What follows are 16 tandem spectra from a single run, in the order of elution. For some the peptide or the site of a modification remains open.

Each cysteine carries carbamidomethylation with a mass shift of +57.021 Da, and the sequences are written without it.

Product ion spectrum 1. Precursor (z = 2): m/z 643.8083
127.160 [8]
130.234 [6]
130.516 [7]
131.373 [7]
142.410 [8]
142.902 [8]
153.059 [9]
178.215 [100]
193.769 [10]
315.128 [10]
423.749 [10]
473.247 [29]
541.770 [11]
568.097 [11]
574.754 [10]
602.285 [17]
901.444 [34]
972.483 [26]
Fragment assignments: [(473.247, "y5"), (602.285, "y6 +E"), (901.444, "y8 +GK[GG]"), (972.483, "y9 +A"), (315.128, "b3 +DAQ"), (541.770, "y10-H2O^2")]
Assignment: DAQAGK[GG]EPGGSR
Confidence in the match: 90%
Elemental formula: C50H83N19O21
Calculated mass: 1285.6011 Da
Intensity explained: 39%

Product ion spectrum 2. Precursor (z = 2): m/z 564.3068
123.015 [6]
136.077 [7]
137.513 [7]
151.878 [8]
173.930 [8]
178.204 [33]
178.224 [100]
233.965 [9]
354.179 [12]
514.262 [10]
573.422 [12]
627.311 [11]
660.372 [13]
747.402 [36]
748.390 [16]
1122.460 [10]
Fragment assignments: [(660.372, "y5"), (747.402, "y6 +S")]
Assignment: [Gln->pyro-Glu]-QGLVSK[GG]SSPK
Confidence in the match: 40%
Other candidates: [Gln->pyro-Glu]-QGLVSKSSPK[GG] (confidence 15%)
The site of the modification is ambiguous.

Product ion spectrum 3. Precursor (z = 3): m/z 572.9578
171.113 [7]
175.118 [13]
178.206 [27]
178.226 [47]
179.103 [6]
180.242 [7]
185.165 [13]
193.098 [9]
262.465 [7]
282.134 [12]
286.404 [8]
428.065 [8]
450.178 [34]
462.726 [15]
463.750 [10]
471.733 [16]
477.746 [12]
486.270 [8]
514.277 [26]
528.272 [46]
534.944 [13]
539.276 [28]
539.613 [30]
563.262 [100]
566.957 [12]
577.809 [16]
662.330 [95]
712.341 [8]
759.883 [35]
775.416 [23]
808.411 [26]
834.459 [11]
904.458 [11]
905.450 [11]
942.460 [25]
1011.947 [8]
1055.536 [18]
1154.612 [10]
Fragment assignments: [(175.118, "y1 +R"), (450.178, "y3 +CD"), (563.262, "y4 +I"), (282.134, "y4^2"), (662.330, "y5 +V"), (775.416, "y6 +I"), (904.458, "y7 +E"), (759.883, "y11^2"), (808.411, "y12^2 +P"), (539.276, "y12^3"), (942.460, "b7"), (471.733, "b7^2"), (1055.536, "b8 +I"), (528.272, "b8^2"), (1154.612, "b9 +V"), (577.809, "b9^2"), (462.726, "b7-H2O^2"), (171.113, "a2"), (566.957, "precursor-H2O^3"), (486.270, "int K[GG]DK"), (539.613, "y12^3+i")]
Assignment: TPK[GG]DKEEIVICDR
Confidence in the match: 65%
Other candidates: TPKDK[GG]EEIVICDR (confidence 30%)
The site of the modification is ambiguous.

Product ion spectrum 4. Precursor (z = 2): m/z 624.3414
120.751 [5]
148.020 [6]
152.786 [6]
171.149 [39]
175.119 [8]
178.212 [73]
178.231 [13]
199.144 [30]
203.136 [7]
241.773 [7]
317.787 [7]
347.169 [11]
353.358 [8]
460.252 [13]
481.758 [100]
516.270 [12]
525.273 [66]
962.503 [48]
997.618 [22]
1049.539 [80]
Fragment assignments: [(175.119, "y1 +R"), (347.169, "y3 +GD"), (460.252, "y4 +L"), (962.503, "y7 +PK[GG]Y"), (481.758, "y7^2"), (1049.539, "y8 +S"), (525.273, "y8^2"), (199.144, "b2 +VV"), (516.270, "y8-H2O^2"), (171.149, "a2")]
Assignment: VVSPK[GG]YLGDR
Confidence in the match: 99%
Elemental formula: C55H90N16O17
Calculated mass: 1246.6670 Da
Intensity explained: 73%

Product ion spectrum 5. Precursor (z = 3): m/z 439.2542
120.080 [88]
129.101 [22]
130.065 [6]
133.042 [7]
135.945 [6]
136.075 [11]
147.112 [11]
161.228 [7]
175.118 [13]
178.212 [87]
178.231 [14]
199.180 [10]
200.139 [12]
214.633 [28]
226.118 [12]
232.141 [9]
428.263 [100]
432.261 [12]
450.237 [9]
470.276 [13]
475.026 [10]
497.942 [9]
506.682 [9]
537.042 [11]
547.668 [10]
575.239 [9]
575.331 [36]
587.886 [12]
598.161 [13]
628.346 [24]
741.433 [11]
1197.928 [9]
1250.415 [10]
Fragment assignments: [(175.118, "y1 +R"), (232.141, "y2 +G"), (428.263, "y4 +PV"), (214.633, "y4^2"), (575.331, "y5 +F"), (628.346, "b6"), (741.433, "b7 +I"), (470.276, "int K[GG]AGV"), (120.080, "F immonium")]
Assignment: SAK[GG]AGVIFPVGR
Confidence in the match: 90%
Elemental formula: C59H98N18O16
Calculated mass: 1314.7408 Da
Intensity explained: 50%

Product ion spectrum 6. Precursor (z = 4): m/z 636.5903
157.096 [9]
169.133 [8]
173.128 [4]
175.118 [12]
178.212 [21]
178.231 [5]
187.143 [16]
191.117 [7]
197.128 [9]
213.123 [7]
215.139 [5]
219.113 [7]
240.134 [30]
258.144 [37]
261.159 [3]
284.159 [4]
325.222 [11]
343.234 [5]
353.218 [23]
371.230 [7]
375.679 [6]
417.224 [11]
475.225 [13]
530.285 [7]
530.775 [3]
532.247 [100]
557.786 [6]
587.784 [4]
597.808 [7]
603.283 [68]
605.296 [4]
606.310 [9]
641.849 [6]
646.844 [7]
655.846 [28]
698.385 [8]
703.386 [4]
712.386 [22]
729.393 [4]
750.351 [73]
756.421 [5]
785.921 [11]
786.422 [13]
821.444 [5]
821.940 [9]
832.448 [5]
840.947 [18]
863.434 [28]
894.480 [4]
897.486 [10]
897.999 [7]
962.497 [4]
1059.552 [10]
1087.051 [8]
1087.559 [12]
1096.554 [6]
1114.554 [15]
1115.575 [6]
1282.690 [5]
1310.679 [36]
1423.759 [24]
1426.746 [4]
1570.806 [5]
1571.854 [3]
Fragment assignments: [(175.118, "y1 +R"), (475.225, "y4 +GQD"), (532.247, "y5 +G"), (603.283, "y6 +A"), (750.351, "y7 +F"), (375.679, "y7^2"), (863.434, "y8 +I"), (962.497, "y9 +V"), (1059.552, "y10 +P"), (530.285, "y10^2"), (1087.051, "y19^2"), (157.096, "b2 +GV"), (258.144, "b3 +T"), (371.230, "b4 +I"), (840.947, "b15^2"), (897.486, "b16^2 +I"), (240.134, "b3-H2O"), (353.218, "b4-H2O"), (832.448, "b15-NH3^2"), (343.234, "a4"), (169.133, "int PV-CO"), (187.143, "int TI-CO"), (191.117, "int FA-CO"), (197.128, "int PV"), (215.139, "int TI"), (219.113, "int FA"), (261.159, "int IF"), (284.159, "int SPV"), (417.224, "int PYR"), (1087.559, "y19^2+i")]
Assignment: GVTIPYRPK[GG]PSSSPVIFAGGQDR
Confidence in the match: 99%
Elemental formula: C113H179N33O34
Calculated mass: 2542.3292 Da
Intensity explained: 63%

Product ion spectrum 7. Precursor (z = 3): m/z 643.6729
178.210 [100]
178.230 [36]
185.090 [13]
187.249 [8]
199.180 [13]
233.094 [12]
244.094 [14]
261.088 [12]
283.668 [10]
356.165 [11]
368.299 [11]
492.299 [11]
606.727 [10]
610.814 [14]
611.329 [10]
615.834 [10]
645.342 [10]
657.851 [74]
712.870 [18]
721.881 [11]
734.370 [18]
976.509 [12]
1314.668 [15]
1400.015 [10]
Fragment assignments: [(734.370, "y7"), (976.509, "y8 +K[GG]"), (1314.668, "y12"), (657.851, "y12^2"), (721.881, "y13^2 +Q"), (261.088, "b2 +EM"), (712.870, "y13-H2O^2"), (356.165, "b3-H2O"), (233.094, "a2")]
Assignment: EMIIQPGIAK[GG]ANMGVSR
Confidence in the match: 90%
Elemental formula: C81H141N25O25S2
Calculated mass: 1927.9972 Da
Intensity explained: 40%

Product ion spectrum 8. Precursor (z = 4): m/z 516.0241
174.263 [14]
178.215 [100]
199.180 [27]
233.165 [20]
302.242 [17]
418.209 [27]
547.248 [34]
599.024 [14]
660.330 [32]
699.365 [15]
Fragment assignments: [(418.209, "y3 +QDR"), (547.248, "y4 +E"), (660.330, "y5 +L")]
Assignment: NK[GG]FDVQKALSGVLEQDR
Confidence in the match: 30%
Other candidates: NKFDVQK[GG]ALSGVLEQDR (confidence 30%)
The site of the modification is ambiguous.

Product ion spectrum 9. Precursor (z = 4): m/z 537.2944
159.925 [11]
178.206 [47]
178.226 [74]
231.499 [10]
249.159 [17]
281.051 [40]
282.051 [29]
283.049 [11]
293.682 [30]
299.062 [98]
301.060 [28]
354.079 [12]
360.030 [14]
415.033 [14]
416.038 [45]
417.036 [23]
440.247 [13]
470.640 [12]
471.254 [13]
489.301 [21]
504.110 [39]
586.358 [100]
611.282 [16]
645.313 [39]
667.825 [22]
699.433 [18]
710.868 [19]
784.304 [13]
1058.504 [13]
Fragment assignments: [(489.301, "y4"), (586.358, "y5 +P"), (293.682, "y5^2"), (699.433, "y6 +L"), (611.282, "b9^2"), (667.825, "b10^2 +L"), (249.159, "a2"), (471.254, "int K[GG]DL")]
Assignment: YLSHSEFK[GG]DLILPTIQK
Confidence in the match: 90%
Elemental formula: C99H156N24O29
Calculated mass: 2145.1470 Da
Intensity explained: 28%

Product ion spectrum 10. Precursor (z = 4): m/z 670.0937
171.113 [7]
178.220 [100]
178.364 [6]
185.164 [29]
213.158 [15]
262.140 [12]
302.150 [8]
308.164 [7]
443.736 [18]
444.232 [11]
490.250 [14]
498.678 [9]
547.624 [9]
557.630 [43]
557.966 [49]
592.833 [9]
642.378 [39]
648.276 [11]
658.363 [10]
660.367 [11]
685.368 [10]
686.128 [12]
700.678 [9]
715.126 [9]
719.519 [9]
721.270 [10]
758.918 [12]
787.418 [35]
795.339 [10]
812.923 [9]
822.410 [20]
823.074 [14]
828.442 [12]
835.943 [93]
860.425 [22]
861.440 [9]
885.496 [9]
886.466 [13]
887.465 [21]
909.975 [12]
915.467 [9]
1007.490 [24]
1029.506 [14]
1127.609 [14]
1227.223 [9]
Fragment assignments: [(262.140, "y2 +DK"), (642.378, "y6"), (885.496, "y8 +KD"), (1127.609, "y10 +NQ"), (685.368, "y12^2 +LE"), (758.918, "y13^2 +F"), (787.418, "y14^2 +G"), (835.943, "y15^2 +P"), (557.630, "y15^3"), (822.410, "y20^3"), (213.158, "b2 +VL"), (860.425, "b6"), (1007.490, "b7 +F"), (185.164, "a2"), (171.113, "int AV"), (302.150, "int FPG"), (557.966, "y15^3+i")]
Assignment: VLM[Oxidation]EK[GG]EFPGFLENQKDPLAVDK
Confidence in the match: 90%
Elemental formula: C120H189N29O38S
Calculated mass: 2676.3469 Da
Intensity explained: 53%

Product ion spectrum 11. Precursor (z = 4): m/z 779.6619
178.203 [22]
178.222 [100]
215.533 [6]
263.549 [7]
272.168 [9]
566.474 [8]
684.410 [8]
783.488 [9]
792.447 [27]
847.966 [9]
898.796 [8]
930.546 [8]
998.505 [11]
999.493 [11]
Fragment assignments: [(272.168, "y2 +PR"), (684.410, "y5 +GK[GG]I"), (783.488, "y6 +V"), (930.546, "y7 +F"), (792.447, "y14^2"), (998.505, "b10"), (847.966, "y15-NH3^2")]
Assignment: KYGGPPPDSVYSGVQPGIGTEVFVGK[GG]IPR
Confidence in the match: 60%

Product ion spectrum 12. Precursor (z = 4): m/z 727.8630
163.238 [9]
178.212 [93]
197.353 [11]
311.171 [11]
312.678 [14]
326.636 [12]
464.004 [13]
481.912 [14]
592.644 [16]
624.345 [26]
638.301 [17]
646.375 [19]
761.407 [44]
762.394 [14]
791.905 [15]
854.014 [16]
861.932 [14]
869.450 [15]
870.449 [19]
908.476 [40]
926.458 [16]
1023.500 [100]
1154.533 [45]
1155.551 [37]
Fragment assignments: [(646.375, "y6"), (761.407, "y7 +D"), (908.476, "y8 +F"), (1023.500, "y9 +D"), (1154.533, "y10 +M"), (638.301, "b6-H2O"), (869.450, "b15-NH3^2"), (311.171, "int PNV")]
Assignment: QAGVYHPNVK[GG]VVSNFMDFDETGVLK
Confidence in the match: 60%

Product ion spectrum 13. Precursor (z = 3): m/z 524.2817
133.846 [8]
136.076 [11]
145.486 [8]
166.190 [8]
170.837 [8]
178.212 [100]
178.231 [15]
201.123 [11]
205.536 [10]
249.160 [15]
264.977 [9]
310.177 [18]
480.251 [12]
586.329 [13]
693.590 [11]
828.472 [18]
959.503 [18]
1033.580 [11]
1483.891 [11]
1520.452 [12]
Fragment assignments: [(310.177, "y2 +YK"), (586.329, "y4 +YI"), (828.472, "y5 +K[GG]"), (959.503, "y6 +M"), (480.251, "y6^2"), (136.076, "Y immonium")]
Assignment: NGVDLLMK[GG]YIYK
Confidence in the match: 90%
Elemental formula: C72H115N17O20S
Calculated mass: 1569.8225 Da
Intensity explained: 27%

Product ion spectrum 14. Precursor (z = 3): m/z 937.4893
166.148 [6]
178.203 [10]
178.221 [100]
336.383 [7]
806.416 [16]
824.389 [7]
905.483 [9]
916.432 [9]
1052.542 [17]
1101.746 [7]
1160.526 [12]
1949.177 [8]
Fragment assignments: [(806.416, "y7"), (905.483, "y8 +V"), (1052.542, "y9 +F")]
Assignment: KQK[GG]VEGTEPTTAFNLFVGNLNFNK
Confidence in the match: 30%
Other candidates: K[GG]QKVEGTEPTTAFNLFVGNLNFNK (confidence 30%)
The site of the modification is ambiguous.

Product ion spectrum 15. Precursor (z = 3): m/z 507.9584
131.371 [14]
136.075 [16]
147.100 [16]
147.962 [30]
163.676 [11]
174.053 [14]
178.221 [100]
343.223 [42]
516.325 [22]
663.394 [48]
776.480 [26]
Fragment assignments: [(516.325, "y3 +K[GG]VR"), (663.394, "y4 +F"), (776.480, "y5 +L"), (136.075, "Y immonium")]
Assignment: QLYLPMLFK[GG]VR
Confidence in the match: 90%
Elemental formula: C72H116N18O16S
Calculated mass: 1520.8537 Da
Intensity explained: 33%

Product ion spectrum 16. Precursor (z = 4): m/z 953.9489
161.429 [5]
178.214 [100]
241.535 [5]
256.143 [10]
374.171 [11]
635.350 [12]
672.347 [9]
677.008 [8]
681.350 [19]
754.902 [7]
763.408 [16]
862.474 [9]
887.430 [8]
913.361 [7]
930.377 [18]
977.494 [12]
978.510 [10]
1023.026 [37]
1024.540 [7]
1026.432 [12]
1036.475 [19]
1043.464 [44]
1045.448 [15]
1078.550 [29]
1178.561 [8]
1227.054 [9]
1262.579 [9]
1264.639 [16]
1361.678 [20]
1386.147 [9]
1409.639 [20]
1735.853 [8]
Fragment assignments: [(635.350, "y5"), (763.408, "y6 +Q"), (862.474, "y7 +V"), (977.494, "y8 +D"), (1078.550, "y9 +T"), (1264.639, "y10 +W"), (1361.678, "y11 +P"), (681.350, "y11^2"), (930.377, "b7"), (1043.464, "b8 +I"), (672.347, "y11-H2O^2"), (913.361, "b7-NH3"), (1026.432, "b8-NH3"), (1409.639, "b21-H2O^2"), (374.171, "int PEF")]
Assignment: QVHCEEFIPEFEK[GG]QYPEFPWTDVQAEIFR
Confidence in the match: 90%
Elemental formula: C176H246N42O52S
Calculated mass: 3811.7617 Da
Intensity explained: 48%

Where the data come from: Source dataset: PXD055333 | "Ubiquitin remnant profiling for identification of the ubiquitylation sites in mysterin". Taxonomy: Homo sapiens. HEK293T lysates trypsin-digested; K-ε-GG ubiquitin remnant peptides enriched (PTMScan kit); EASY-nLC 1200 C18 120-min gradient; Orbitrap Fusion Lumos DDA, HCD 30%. Sample conditions: strain: HEK293T; material: cells; extract: K-ε-GG ubiquitin remnant peptide enrichment. Proteins were digested with trypsin. Instrument: Orbitrap Fusion Lumos (fragmentation by HCD).